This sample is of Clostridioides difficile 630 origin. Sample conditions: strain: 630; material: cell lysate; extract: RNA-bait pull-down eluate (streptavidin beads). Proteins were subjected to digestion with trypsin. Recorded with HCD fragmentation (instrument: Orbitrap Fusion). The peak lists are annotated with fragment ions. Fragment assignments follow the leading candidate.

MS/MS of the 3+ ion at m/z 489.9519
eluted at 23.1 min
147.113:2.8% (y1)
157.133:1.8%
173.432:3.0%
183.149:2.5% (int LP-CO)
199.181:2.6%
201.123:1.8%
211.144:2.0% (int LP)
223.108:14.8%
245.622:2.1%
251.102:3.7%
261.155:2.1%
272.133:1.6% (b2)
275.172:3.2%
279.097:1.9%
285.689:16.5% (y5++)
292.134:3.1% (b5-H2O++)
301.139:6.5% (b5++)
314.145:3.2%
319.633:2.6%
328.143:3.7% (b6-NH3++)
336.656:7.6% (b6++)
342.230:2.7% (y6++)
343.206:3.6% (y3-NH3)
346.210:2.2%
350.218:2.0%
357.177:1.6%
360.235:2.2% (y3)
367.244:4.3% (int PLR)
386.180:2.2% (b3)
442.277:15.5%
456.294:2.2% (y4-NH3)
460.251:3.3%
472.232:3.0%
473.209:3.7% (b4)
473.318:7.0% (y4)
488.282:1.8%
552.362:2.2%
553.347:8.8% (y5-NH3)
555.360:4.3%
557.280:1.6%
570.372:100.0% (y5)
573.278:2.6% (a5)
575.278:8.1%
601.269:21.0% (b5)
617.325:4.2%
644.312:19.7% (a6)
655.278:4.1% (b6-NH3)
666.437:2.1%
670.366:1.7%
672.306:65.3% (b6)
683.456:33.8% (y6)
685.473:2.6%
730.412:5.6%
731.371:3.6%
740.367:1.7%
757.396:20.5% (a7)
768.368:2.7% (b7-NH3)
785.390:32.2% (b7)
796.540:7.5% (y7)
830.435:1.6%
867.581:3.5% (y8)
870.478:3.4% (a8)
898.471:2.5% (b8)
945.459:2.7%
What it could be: {"DRNSQAILPLRGK": "99%"}
Mods: none
Calculated mass: 1466.8318 Da
Mass error: +1.4 ppm
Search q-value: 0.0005
From protein: DNA gyrase subunit B (gyrB, Q18C89)
Location: 437-449
Protein's organism: Clostridioides difficile
Precursor neutral mass: 1466.834 Da
Order not shown by the fragments: D1-R2, R11-G12